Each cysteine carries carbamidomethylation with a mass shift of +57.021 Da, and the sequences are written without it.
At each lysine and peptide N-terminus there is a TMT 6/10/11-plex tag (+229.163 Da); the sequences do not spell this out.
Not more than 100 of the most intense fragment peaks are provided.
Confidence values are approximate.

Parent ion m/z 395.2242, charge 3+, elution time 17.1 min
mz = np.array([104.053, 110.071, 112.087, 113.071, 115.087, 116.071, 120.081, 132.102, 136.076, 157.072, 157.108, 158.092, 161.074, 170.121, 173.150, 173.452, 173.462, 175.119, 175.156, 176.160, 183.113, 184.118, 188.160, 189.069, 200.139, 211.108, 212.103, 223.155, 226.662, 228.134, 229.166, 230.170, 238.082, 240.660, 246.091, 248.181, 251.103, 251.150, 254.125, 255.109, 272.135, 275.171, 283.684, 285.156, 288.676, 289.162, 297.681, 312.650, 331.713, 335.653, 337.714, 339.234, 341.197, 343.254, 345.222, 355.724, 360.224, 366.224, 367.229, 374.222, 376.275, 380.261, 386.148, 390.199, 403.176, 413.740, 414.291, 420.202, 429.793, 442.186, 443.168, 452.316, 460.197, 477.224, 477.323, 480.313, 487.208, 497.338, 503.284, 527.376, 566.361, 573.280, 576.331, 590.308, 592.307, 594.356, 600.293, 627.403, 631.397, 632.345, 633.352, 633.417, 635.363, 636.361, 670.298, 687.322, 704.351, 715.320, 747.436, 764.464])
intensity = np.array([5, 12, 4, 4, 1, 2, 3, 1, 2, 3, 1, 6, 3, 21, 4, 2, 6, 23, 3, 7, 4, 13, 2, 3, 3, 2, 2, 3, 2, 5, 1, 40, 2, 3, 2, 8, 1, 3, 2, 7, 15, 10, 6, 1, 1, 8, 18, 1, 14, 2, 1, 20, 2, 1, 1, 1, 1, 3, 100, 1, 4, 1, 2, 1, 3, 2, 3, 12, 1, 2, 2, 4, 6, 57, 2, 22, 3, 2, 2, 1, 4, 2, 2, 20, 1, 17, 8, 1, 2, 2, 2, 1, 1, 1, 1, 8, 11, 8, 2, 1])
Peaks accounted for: 175.119 is y1, 289.162 is y2, 420.202 is y3, 477.224 is y4, 590.308 is y5, 704.351 is y6, 367.229 is b1, 184.118 is b1^2, 480.313 is b2, 240.660 is b2^2, 594.356 is b3, 297.681 is b3^2, 764.464 is b5, 157.108 is y1-18, 158.092 is y1-17, 272.135 is y2-17, 403.176 is y3-17, 460.197 is y4-17, 573.280 is y5-17, 687.322 is y6-17, 288.676 is b3-18^2, 345.222 is b4-18^2, 747.436 is b5-17, 374.222 is b5-17^2, 339.234 is a1, 452.316 is a2, 566.361 is a3, 161.074 is int(GM-28), 189.069 is int(GM), 200.139 is int(LN-28), 228.134 is int(LN), 246.091 is int(MN), 285.156 is int(NLG), 104.053 is imm M, 110.071 is imm H, 112.087 is imm R-17, 230.170 is tag ion
What it could be: {"HLNLGMNR": "secure"}
Modifications: only the fixed ones; Formula: C47[13C]4H87N16[15N]O13S; Calculated monoisotopic mass: 1182.6495 Da; Mass error: +1.1 ppm; From protein: Ras suppressor protein 1 (RSU1, Q15404); Organism: Homo sapiens; Precursor neutral mass: 1182.651 Da; Residues the ladder does not order: none

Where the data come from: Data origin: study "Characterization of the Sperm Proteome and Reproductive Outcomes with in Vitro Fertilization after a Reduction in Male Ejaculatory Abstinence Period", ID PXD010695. Organism: Homo sapiens. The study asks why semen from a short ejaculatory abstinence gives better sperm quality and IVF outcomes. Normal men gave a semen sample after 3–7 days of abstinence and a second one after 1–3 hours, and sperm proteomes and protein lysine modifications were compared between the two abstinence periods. Sample details: material: sperm from semen; clinical group: normal. The digestion used trypsin. Mass spectrometer Orbitrap Fusion, fragmentation HCD.